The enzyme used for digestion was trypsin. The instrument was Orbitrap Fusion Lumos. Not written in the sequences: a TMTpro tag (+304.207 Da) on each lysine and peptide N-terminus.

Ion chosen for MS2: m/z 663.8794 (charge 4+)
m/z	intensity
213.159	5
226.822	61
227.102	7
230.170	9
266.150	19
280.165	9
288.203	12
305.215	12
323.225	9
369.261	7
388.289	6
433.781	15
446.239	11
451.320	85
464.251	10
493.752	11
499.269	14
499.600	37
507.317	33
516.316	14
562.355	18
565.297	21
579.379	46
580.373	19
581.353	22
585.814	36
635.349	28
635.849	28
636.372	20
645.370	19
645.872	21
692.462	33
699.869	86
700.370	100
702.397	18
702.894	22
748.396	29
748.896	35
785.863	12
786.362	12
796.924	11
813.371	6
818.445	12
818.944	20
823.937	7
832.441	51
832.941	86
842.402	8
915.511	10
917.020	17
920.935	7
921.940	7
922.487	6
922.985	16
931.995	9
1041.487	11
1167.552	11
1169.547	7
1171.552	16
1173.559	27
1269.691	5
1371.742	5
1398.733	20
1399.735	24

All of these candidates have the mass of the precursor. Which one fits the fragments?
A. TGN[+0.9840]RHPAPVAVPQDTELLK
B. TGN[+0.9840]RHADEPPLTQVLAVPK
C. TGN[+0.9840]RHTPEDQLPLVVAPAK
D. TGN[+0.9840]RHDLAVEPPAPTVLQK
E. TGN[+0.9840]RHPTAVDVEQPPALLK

TGN[+0.9840]RHDLAVEPPAPTVLQK, labeled D. For the b and y ions, the match counts are 1 for A, 2 for B, 1 for C, 13 for D and 1 for E.

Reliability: 90%
Peaks accounted for: internal PPA at 266.150, intact tag at 305.215, y1 at 451.320, internal PPAPT at 464.251, b6++ at 493.752, b11+++ at 499.269, y2-NH3 at 562.355, y2 at 579.379, b8++ at 585.814, b9++ at 635.349, b9++ isotope at 635.849, y3 at 692.462, b10++ at 699.869, b10++ isotope at 700.370, b11++ at 748.396, b11++ isotope at 748.896, b12++ at 796.924, b13++ at 832.441, b13++ isotope at 832.941, b15-H2O++ at 922.487, b15-NH3++ at 922.985, b9 at 1269.691, b10 at 1398.733, b10 isotope at 1399.735